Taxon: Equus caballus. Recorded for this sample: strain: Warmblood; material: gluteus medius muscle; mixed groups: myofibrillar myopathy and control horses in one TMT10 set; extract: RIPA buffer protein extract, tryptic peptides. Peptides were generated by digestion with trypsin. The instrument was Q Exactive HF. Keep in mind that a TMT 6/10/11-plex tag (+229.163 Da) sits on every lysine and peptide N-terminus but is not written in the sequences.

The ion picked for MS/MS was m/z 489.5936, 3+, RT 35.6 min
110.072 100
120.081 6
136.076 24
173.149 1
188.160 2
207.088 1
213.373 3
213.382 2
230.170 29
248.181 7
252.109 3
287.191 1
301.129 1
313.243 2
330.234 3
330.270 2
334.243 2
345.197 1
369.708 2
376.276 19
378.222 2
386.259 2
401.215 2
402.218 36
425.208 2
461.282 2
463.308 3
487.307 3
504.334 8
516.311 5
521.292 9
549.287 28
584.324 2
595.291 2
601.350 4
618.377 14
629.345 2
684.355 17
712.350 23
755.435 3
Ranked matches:
1. GDFYHNQK (99%)
Molecular formula: C61[13C]8H101N15[15N]2O18 | Matched intensity: 88% | Bonds covered: 7 of 7 | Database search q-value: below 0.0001 | Organism: Equus caballus | Observed mass: 1465.759 Da | Order not fixed by the main ion series: none
Peak assignments:
mz,ion
110.072,H immonium
120.081,F immonium
136.076,Y immonium
230.170,whole tag
252.109,internal-HN
287.191,b1
301.129,internal-YH
369.708,y4-17^2+
376.276,y1
378.222,y4^2+
402.218,b2
425.208,b5^2+
487.307,y2-17
504.334,y2
521.292,a3
549.287,b3
601.350,y3-17
618.377,y3
684.355,a4
712.350,b4
755.435,y4